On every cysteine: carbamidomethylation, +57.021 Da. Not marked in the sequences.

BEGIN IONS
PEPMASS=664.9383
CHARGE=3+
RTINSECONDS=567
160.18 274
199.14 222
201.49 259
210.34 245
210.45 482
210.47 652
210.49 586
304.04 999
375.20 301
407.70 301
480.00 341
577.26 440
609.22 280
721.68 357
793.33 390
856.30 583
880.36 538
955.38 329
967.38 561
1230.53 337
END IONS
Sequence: NDSEAHDSVASSESSDAER (prob. 0.90)
Backbone bonds with an ion: 7 of 18; From protein: Rhoptry neck protein RON1 (RON1, A0A125YHF5); Position in protein: 89-107; Taxon: Toxoplasma gondii; Precursor neutral mass: 1991.793 Da; Order not shown by the fragments: N1-S8, E13-S14, S15-D16, A17-R19
Annotated peaks: 375.20 = y3 | 577.26 = y5 | 793.33 = y7 | 880.36 = y8 | 967.38 = y9 | 856.30 = b8 | 955.38 = b9

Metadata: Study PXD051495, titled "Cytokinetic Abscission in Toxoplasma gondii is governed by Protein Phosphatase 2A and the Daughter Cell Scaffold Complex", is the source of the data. The specimen is from Toxoplasma gondii. Peptides were generated by digestion with trypsin. Measurements were performed with Q Exactive HF as the instrument.